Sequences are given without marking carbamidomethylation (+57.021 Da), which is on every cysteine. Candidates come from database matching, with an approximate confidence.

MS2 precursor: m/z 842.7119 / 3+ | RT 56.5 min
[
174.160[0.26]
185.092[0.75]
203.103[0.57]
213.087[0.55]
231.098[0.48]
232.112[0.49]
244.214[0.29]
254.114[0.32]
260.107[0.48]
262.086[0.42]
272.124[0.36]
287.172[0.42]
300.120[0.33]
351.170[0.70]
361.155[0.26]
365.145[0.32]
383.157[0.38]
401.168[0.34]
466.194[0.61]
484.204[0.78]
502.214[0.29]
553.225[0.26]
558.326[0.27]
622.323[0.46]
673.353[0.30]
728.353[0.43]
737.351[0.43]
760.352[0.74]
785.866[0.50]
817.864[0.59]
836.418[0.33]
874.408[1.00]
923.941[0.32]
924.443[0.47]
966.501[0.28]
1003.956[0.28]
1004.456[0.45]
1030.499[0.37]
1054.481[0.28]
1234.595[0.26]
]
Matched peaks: 874.408 y17++; 760.352 y15++; 351.170 y3+; 817.864 y16++; 203.103 a2+; 213.087 b2-H2O+; 785.866 y16-CH4SO++; 232.112 int. CV-CO; 260.107 int. CV; 231.098 b2+; 924.443 y18++ M+1; 622.323 y6+; 1004.456 y19++ M+1; 737.351 y7+; 728.353 y15-CH4SO++; 262.086 int. TC; 287.172 y3-CH4SO+; 1030.499 y10+; 272.124 int. VN(+0.98)G; 401.168 b4-H2O+; 836.418 y8+; 300.120 b3-H2O+; 923.941 y18++; 673.353 y7-CH4SO+; 502.214 b5-H2O+; 1003.956 y19++; 966.501 y10-CH4SO+; 1054.481 y20++; 558.326 y6-CH4SO+; 1234.595 y12+; 361.155 int. TCV
Putative peptide: ETSTTCVLDGNNGFGHVN(+0.98)GTIGM(+15.99)K, near certain, 99%
Chemical formula: C103H164N30O40S2 | Precursor mass error: -0.9 ppm | Matched intensity: 77% | Bond coverage: 13 of 23 | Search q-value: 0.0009 | Taxon: Entamoeba histolytica | Measured neutral mass: 2525.114 Da

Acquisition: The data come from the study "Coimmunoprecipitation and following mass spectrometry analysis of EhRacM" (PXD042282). The sample was prepared from Entamoeba histolytica HM-1:IMSS. The sample: strain: HM-1:IMSS; material: trophozoites; genotype: HA-EhRacM overexpression; treatment: DSP crosslinking; medium: BIS medium; extract: anti-HA co-immunoprecipitation eluate. The digestion used trypsin. The mass spectrometer used for acquisition was Orbitrap Fusion Lumos.